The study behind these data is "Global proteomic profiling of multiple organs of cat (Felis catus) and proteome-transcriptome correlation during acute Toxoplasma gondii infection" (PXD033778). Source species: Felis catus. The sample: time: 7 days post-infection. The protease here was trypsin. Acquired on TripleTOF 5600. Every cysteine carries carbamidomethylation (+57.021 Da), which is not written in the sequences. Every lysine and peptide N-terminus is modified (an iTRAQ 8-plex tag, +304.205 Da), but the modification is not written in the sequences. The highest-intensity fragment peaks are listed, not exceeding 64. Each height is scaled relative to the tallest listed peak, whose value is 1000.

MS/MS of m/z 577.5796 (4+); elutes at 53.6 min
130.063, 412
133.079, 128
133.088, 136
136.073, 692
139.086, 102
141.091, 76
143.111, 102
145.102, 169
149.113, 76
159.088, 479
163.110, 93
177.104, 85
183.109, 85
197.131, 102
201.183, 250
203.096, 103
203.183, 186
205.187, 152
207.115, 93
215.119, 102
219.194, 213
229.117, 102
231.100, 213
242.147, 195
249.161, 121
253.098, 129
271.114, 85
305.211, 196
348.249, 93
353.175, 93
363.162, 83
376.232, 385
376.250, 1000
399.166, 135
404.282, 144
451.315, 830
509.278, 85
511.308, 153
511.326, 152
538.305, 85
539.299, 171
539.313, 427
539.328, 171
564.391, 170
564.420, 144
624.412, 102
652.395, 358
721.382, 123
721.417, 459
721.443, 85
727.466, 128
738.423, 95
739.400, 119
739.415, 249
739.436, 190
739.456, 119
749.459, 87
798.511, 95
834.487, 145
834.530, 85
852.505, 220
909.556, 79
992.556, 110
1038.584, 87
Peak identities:
* 136.073 = Y immonium
* 305.211 = cleaved tag
* 348.249 = a1
* 376.250 = b1
* 451.315 = y1
* 511.326 = a2
* 539.313 = b2
* 564.391 = y2
* 624.412 = a3
* 652.395 = b3
* 721.417 = b4-H2O
* 727.466 = y3
* 739.436 = b4
* 798.511 = y4
* 834.487 = b5-H2O
* 852.505 = b5
* 1038.584 = b6
Best match: AYLSIWTELQAYIK - high, 99%
Modifications: only the fixed ones
Formula: C96[13C]14H171N23[15N]2O28
Calculated mass: 2306.3136 Da
Share of listed intensity explained: 44%
Cleavages seen: 10 of 13
Organism: Felis catus
Precursor neutral mass: 2306.289 Da
Order taken from the database: T7-Q10